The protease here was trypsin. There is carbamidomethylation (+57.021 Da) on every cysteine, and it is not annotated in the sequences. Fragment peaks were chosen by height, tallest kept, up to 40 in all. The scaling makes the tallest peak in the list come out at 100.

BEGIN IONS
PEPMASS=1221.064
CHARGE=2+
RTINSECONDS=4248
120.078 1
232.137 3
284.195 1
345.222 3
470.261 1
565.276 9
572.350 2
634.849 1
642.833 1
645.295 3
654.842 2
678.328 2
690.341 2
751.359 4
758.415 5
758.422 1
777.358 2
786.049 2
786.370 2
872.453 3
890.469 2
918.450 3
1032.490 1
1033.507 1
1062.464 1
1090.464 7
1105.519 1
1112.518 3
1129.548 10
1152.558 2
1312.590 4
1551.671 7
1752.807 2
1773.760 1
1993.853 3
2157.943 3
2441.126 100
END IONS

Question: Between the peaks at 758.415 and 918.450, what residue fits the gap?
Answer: Here the gap is 160.035, a match for cysteine (C) with carbamidomethylation with its residue mass of 160.031.

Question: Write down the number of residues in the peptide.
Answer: A total of 22 residues.

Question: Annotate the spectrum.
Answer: 232.137 y2; 345.222 y3; 572.350 y5; 758.415 y7; 918.450 y8; 1032.490 y9; 1129.548 y10; 645.295 y11++; 1551.671 y13; 2157.943 y19; 284.195 b3; 470.261 b5; 690.341 b7; 890.469 b9; 1152.558 b11; 1312.590 b12; 1112.518 y10-NH3; 872.453 b9-H2O; 2441.126 prec; 120.078 immonium F

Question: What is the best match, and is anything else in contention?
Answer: {"GLIGEGYSIFDCPNCGENIIGR": "very strong"}

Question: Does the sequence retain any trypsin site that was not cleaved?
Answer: There are none.

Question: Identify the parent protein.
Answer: Predicted Zn-ribbon RNA-binding protein with a function in translation (CPM_0373, A0A1N5SYQ5), residues 13 to 34.

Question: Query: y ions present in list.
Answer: y2, y3, y5, y7, y8, y9, y10, y11, y13 and y19.

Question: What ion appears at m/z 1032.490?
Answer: m/z 1032.490 is y9: the last 9 residues (NCGENIIGR), charge 1+.